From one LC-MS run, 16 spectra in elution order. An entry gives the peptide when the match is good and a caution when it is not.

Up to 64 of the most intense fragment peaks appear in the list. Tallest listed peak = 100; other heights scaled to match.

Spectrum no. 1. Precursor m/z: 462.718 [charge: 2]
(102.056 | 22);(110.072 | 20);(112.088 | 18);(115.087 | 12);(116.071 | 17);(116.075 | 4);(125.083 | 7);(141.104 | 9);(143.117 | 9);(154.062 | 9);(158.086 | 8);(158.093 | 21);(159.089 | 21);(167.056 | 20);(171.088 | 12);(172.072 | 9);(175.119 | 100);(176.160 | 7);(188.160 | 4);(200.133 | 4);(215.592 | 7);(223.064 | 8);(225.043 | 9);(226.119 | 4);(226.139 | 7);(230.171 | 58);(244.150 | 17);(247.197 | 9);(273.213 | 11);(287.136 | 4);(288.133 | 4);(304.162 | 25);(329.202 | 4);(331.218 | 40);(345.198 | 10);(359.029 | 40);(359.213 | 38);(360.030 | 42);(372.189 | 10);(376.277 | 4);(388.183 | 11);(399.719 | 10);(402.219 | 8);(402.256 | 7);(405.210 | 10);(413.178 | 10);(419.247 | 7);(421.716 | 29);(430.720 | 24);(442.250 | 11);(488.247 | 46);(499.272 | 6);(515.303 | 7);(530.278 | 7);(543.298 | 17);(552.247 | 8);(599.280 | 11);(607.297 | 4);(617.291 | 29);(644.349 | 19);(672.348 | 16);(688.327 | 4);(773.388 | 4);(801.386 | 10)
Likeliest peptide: unknown

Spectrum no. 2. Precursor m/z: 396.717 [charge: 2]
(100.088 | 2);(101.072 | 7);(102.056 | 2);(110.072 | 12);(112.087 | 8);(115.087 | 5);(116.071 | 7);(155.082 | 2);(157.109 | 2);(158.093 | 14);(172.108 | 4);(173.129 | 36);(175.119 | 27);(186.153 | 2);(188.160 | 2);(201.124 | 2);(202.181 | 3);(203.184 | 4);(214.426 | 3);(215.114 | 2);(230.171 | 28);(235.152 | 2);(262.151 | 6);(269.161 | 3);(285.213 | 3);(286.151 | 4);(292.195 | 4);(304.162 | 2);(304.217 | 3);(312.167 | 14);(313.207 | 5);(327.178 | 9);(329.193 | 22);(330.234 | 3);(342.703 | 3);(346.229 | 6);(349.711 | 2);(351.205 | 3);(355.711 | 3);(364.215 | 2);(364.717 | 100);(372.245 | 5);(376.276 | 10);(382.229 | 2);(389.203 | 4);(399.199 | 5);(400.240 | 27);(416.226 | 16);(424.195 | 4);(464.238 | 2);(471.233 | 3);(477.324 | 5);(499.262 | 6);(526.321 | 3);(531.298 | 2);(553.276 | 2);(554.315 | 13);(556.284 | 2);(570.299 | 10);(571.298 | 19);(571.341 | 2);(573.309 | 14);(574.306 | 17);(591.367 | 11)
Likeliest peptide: no reliable match

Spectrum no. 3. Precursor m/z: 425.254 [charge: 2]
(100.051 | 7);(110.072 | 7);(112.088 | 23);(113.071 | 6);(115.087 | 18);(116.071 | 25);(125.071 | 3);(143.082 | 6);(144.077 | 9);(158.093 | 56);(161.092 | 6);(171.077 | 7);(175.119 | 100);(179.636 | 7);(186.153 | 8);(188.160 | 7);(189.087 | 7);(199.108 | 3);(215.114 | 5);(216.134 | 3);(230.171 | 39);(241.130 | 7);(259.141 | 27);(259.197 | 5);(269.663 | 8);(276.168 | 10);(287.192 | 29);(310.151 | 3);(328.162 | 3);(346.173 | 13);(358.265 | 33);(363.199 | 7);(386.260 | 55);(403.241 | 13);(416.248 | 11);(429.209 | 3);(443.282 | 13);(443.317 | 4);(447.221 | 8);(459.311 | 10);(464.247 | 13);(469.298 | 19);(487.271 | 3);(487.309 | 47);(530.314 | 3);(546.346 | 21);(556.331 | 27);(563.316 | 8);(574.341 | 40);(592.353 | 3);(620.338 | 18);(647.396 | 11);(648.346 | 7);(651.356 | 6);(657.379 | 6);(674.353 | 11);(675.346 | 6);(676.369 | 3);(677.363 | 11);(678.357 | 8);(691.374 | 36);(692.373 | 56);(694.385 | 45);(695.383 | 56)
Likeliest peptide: unidentified

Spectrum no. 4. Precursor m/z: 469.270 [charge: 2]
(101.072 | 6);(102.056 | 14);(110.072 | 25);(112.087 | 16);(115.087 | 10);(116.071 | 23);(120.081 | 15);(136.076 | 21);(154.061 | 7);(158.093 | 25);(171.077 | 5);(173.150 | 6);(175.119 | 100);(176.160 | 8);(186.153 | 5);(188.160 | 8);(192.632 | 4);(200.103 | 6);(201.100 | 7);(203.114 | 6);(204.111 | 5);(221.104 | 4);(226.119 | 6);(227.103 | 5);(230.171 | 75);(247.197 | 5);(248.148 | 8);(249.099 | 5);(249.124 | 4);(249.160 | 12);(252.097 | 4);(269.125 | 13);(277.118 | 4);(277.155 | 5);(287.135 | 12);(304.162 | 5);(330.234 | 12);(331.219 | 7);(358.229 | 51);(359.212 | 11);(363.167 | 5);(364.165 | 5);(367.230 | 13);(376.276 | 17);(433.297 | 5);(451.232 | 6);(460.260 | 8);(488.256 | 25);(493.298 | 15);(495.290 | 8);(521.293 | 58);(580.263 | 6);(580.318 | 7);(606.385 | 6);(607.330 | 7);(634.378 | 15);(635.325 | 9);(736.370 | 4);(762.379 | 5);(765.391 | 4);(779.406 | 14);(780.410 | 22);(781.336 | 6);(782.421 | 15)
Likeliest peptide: no peptide assigned

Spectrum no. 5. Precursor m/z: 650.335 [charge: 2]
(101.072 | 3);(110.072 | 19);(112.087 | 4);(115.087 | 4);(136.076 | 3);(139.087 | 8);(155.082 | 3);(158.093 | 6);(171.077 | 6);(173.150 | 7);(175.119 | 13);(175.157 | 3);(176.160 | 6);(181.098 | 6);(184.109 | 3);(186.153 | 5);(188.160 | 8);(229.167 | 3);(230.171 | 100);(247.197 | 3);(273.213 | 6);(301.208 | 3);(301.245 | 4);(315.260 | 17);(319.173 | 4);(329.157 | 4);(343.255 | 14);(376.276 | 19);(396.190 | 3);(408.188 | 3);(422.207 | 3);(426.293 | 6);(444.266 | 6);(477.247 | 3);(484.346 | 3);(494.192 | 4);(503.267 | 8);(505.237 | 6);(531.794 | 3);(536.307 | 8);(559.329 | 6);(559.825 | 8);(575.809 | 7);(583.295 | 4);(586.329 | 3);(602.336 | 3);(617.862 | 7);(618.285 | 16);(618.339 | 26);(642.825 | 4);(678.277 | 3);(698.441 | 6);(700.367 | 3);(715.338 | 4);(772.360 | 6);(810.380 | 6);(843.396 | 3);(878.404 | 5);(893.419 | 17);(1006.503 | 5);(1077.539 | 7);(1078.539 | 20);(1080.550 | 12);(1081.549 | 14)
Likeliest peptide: no reliable match

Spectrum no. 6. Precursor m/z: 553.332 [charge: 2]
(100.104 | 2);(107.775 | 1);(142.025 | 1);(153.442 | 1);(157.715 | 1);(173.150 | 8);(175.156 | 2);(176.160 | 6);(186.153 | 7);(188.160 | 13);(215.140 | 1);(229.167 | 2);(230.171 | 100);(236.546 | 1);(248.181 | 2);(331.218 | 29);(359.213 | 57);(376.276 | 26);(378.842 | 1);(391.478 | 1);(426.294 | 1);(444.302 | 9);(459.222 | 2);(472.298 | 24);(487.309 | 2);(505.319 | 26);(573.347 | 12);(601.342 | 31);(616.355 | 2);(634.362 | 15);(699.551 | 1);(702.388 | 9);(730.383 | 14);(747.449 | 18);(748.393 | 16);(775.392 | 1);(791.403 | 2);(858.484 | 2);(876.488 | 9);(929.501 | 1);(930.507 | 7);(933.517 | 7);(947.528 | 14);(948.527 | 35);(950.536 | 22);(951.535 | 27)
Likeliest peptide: unidentified

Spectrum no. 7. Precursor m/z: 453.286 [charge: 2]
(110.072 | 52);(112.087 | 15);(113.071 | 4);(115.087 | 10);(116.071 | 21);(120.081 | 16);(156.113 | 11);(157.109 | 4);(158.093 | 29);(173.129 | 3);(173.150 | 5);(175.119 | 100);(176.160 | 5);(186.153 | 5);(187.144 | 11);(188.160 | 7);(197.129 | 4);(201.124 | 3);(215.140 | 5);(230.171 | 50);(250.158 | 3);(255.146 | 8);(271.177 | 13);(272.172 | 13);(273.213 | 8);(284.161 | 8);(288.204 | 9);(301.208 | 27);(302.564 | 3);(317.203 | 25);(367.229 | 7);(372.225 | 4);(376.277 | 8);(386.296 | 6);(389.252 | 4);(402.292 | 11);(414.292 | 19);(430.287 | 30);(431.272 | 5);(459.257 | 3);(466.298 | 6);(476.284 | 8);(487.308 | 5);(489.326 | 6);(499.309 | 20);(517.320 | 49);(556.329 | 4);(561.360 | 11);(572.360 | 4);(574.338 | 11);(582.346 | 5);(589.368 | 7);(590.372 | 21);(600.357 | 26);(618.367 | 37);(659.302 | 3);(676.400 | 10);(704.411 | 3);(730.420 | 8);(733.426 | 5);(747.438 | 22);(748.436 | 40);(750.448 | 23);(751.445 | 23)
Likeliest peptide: no peptide assigned

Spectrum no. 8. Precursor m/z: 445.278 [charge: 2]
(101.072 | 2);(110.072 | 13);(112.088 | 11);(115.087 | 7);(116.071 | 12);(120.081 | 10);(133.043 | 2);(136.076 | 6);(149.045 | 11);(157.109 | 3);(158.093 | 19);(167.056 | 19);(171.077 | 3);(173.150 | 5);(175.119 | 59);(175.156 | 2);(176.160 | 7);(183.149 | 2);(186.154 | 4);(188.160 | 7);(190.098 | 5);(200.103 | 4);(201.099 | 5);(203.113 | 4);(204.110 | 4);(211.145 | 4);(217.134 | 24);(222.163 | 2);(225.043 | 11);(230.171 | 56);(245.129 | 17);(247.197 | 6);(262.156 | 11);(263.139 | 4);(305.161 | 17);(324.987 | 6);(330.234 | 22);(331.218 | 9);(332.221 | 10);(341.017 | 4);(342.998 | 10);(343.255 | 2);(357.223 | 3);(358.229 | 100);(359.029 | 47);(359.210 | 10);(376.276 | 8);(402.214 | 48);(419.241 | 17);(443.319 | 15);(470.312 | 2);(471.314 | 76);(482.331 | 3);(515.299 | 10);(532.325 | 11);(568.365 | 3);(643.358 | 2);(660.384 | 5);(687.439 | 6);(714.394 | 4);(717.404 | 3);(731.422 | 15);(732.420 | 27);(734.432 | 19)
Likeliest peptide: no reliable match

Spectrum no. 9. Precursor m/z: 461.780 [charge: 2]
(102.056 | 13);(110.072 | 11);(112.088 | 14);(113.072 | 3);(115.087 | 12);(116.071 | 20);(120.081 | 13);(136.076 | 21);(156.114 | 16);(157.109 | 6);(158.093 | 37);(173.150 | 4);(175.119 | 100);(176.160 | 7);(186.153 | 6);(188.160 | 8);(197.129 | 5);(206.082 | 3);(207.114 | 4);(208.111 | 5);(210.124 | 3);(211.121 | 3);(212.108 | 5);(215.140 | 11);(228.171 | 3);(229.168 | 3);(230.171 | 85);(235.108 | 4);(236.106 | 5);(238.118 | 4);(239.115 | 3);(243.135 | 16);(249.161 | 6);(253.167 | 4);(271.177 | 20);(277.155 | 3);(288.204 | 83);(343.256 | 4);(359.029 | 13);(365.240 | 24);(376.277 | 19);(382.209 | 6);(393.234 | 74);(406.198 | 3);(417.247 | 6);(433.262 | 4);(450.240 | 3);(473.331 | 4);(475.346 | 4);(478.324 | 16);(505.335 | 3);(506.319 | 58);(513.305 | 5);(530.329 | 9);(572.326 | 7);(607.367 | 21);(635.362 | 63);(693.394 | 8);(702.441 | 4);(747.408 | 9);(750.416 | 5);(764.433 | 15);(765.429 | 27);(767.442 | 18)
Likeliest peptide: no peptide assigned

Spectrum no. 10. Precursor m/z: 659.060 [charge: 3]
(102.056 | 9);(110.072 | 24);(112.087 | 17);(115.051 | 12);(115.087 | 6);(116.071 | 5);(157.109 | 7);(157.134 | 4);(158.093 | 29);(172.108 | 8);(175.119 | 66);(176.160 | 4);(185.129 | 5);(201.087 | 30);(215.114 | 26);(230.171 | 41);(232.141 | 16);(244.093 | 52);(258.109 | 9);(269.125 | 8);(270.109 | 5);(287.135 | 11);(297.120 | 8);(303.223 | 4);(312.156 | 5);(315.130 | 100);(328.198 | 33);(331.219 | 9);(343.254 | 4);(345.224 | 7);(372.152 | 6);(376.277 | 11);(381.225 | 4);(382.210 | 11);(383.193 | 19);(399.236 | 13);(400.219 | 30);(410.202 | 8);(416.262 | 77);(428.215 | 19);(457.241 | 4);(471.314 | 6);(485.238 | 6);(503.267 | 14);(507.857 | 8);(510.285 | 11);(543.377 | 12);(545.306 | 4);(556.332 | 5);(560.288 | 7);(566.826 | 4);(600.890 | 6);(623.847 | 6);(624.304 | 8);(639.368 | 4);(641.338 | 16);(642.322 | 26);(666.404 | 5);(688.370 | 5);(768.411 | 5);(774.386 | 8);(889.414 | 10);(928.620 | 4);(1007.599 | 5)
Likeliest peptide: unknown

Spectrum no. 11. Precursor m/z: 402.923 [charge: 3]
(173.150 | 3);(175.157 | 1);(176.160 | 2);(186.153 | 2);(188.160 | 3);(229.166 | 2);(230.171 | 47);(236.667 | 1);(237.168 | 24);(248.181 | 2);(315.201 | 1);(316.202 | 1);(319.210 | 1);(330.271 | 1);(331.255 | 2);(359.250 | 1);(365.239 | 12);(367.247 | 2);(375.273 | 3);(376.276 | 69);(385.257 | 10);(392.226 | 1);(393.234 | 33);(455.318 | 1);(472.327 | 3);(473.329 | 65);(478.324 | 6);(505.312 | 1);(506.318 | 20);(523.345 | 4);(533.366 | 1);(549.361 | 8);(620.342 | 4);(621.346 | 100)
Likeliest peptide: not identified

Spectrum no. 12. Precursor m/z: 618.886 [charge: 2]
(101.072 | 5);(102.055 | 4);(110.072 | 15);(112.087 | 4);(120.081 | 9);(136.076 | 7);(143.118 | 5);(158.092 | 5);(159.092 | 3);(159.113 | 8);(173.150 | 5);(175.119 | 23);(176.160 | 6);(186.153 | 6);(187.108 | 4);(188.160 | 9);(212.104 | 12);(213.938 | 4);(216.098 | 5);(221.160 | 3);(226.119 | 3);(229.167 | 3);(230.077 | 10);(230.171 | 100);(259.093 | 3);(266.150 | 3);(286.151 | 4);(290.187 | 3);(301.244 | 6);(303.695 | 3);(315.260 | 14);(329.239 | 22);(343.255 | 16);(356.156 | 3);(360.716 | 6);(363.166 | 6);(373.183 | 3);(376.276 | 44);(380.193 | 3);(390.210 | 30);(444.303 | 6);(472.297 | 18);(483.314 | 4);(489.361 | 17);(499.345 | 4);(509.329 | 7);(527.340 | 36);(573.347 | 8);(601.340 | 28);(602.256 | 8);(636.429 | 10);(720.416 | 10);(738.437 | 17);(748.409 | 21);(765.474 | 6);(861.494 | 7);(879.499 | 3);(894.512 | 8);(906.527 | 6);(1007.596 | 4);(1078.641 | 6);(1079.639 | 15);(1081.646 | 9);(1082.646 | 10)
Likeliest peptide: no peptide assigned

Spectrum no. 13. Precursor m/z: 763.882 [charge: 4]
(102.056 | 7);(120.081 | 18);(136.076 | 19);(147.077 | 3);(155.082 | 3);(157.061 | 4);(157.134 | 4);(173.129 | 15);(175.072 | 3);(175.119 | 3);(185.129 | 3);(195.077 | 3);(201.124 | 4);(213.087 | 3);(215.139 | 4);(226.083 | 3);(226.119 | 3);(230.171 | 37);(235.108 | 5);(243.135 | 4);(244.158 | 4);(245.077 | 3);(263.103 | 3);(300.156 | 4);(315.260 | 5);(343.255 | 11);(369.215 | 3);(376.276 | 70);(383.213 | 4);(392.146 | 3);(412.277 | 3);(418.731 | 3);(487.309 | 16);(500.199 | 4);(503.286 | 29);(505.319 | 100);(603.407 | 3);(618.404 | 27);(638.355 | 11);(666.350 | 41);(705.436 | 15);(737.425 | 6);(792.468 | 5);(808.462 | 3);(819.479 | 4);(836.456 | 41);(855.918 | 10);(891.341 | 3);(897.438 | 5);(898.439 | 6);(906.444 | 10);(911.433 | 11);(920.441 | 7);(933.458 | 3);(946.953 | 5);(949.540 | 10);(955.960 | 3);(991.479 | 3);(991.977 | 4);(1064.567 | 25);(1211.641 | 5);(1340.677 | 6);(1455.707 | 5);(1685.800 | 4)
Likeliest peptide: no reliable match

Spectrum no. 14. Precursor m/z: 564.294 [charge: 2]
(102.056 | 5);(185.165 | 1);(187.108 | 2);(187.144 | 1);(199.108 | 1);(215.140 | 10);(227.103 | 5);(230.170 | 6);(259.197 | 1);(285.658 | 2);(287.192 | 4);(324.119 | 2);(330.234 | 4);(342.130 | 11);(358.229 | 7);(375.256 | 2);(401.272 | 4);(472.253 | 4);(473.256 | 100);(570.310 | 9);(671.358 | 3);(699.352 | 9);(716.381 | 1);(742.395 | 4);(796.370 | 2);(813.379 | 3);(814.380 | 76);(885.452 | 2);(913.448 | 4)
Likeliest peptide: no confident match

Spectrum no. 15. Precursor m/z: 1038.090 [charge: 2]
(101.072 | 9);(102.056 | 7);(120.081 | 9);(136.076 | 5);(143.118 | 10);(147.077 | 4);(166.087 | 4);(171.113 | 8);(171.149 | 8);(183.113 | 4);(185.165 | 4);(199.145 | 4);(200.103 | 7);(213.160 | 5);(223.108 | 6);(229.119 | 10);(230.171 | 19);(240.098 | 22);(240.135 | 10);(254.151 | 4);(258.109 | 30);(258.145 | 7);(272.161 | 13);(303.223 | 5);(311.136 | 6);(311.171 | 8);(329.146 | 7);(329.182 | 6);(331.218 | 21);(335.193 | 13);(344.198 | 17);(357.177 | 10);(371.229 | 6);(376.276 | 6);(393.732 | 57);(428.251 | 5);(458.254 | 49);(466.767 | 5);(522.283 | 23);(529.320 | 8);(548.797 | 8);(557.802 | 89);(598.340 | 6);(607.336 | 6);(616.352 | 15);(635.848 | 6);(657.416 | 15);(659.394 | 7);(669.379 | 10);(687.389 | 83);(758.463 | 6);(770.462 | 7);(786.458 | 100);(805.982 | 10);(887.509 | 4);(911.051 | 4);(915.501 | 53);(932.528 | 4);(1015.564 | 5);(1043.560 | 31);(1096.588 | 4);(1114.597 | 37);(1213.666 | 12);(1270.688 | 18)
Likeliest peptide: no confident match

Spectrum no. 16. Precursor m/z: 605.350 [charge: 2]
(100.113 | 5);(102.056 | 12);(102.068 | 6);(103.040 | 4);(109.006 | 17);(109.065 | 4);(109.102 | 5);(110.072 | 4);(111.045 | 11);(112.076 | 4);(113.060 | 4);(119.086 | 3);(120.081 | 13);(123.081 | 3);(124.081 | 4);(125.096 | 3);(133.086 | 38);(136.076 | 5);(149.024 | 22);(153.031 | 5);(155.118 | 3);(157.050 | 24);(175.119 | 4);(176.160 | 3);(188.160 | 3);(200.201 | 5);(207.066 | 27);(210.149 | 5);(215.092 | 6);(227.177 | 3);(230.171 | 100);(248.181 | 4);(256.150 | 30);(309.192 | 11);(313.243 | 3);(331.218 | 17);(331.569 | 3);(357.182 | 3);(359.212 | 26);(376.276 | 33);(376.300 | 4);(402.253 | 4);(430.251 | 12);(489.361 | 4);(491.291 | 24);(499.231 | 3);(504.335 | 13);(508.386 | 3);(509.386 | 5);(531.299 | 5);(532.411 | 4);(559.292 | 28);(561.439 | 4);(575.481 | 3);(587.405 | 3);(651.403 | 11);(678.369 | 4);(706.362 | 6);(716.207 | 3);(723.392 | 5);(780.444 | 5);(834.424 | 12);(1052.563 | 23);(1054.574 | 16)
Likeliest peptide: no confident match

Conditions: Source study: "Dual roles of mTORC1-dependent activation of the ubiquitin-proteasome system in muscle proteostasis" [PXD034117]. Material from Mus musculus was analysed. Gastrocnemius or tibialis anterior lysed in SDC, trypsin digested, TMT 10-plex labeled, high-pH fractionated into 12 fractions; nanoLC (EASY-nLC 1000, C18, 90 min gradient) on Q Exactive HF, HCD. Sample conditions: material: skeletal muscle. The enzyme used for digestion was trypsin. Acquisition instrument: Q Exactive HF.